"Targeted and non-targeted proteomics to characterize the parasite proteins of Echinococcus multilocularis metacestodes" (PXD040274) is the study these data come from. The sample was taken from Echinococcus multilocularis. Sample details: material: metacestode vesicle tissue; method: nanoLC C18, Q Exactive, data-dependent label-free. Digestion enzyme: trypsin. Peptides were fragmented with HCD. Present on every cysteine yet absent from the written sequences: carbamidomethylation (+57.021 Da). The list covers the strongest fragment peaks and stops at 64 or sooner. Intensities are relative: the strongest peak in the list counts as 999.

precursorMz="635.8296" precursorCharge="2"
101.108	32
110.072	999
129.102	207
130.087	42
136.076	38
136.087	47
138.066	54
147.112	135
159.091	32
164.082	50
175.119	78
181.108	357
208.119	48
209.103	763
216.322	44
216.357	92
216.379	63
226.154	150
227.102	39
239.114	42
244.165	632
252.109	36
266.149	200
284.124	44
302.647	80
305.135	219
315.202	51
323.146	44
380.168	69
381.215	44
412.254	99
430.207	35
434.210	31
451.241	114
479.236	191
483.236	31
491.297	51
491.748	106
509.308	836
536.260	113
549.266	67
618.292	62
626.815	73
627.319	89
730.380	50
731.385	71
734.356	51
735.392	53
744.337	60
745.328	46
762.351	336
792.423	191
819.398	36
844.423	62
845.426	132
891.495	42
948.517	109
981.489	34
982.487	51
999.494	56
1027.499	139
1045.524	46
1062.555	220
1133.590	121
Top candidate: HANGVGPEPPAPK - secure
Modified residues: none; Elemental formula: C56H87N17O17; Precursor error: -1.5 ppm; Share of listed intensity explained: 81%; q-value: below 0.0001; Source protein: Phosphoacetylglucosamine mutase (A0A068Y8R5); Species: Echinococcus multilocularis; Measured neutral mass: 1269.645 Da; Residues whose order the peaks leave open: P7-E8
Fragment annotation: 147.112 -> y1 +K; 244.165 -> y2 +P; 315.202 -> y3 +A; 412.254 -> y4 +P; 509.308 -> y5 +P; 792.423 -> y8 +GPE; 891.495 -> y9 +V; 948.517 -> y10 +G; 1062.555 -> y11 +N; 1133.590 -> y12 +A; 209.103 -> b2 +HA; 323.146 -> b3 +N; 380.168 -> b4 +G; 479.236 -> b5 +V; 536.260 -> b6 +G; 762.351 -> b8 +PE; 430.207 -> b9^2 +P; 1027.499 -> b11 +PA; 129.102 -> y1-18; 130.087 -> y1-17; 226.154 -> y2-18; 1045.524 -> y11-17; 305.135 -> b3-18; 744.337 -> b8-18; 745.328 -> b8-17; 181.108 -> a2; 451.241 -> a5; 734.356 -> a8; 999.494 -> a11; 627.319 -> precursor-17^2; 227.102 -> internal-PE; 266.149 -> internal-PPA; 284.124 -> internal-GPE; 101.108 -> immonium K; 110.072 -> immonium H